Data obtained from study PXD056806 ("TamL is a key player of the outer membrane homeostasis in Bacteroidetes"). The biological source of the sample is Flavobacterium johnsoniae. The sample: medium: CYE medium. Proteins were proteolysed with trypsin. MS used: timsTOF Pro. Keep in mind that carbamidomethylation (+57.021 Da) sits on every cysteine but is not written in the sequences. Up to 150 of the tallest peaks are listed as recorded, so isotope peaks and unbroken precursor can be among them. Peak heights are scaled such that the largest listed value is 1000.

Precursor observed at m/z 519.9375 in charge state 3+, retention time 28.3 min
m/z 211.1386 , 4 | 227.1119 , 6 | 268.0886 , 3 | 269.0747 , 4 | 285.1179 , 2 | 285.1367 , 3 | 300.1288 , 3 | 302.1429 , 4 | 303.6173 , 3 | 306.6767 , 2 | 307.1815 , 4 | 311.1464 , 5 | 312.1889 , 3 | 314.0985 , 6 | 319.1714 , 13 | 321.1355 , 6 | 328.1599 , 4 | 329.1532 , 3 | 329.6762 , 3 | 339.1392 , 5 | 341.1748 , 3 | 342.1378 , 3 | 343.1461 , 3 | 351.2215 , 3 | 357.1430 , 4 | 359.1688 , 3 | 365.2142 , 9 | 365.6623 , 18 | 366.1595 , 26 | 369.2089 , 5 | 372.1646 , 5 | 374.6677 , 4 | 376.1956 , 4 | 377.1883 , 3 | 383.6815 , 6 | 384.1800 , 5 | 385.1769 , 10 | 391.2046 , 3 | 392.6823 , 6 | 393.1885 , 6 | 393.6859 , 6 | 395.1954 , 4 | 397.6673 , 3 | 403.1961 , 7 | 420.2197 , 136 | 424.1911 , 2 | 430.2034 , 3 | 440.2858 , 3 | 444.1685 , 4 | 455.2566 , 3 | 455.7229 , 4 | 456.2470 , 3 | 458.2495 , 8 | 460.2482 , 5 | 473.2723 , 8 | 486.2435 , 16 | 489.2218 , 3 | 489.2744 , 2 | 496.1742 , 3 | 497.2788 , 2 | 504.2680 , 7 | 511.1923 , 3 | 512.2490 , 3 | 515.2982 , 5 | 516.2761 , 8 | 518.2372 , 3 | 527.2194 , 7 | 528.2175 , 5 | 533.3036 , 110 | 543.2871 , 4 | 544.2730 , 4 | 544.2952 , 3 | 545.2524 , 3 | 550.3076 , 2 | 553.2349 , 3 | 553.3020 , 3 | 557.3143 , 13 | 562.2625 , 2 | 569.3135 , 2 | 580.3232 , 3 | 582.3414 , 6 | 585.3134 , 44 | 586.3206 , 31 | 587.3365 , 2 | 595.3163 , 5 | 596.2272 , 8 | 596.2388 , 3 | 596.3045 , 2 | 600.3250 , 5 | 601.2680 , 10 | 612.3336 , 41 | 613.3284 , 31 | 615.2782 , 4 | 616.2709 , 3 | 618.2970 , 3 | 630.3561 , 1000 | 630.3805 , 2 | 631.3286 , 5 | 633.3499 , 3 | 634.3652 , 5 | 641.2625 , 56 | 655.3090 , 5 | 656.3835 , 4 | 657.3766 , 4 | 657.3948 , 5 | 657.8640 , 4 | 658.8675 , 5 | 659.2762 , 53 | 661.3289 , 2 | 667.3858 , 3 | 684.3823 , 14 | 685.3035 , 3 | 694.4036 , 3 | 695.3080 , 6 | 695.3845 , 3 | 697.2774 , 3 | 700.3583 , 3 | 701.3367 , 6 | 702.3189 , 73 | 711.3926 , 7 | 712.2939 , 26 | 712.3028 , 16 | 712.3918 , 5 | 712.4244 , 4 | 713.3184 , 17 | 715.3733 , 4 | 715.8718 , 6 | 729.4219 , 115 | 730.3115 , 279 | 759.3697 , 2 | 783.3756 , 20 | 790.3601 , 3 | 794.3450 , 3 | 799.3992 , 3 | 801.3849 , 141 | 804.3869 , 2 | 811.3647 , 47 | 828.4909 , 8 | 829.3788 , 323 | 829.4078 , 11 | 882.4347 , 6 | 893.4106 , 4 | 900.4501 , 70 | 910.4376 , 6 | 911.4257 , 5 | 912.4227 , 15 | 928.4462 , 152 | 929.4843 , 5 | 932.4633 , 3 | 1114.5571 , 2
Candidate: EDSRGNAVVPLTGSR, probability 0.99
PTMs: none | Cleavages seen: 7 of 14 | Source protein: Peptidase M1 membrane alanine aminopeptidase domain-containing protein (SAMN05444388_104142, A0A1M5MDU4) | Species: Flavobacterium johnsoniae | Precursor neutral mass: 1556.791 Da | Residues whose order the peaks leave open: E1-N6, G13-R15
Identified fragments: y6 630.36 | b8 829.38 | b7 730.31 | b9 928.45 | a8 801.38 | y4 420.22 | y7 729.42 | y5 533.30 | a7 702.32 | a9 900.45 | b6-H2O 641.26 | b6 659.28 | b8-H2O 811.36 | y6-NH3 613.33 | b7(2+) 365.66 | b7-H2O 712.30 | y3 319.17 | y7(2+) 365.21 | y5-NH3 516.28 | y8 828.49 | b5-H2O 527.22 | y4-NH3 403.20 | b6-H2O(2+) 321.14 | b3-H2O 314.10 | b9-H2O 910.44 | y5-H2O 515.30 | b9-NH3 911.43 | b5-H2O isotope 528.22 | y3-NH3 302.14 | b9-H2O(2+) 455.72 | b7-NH3(2+) 357.14 | int. DSR 359.17 | int. PLTGS 456.25 | int. PLT 312.19 | y6-H2O(2+) 306.68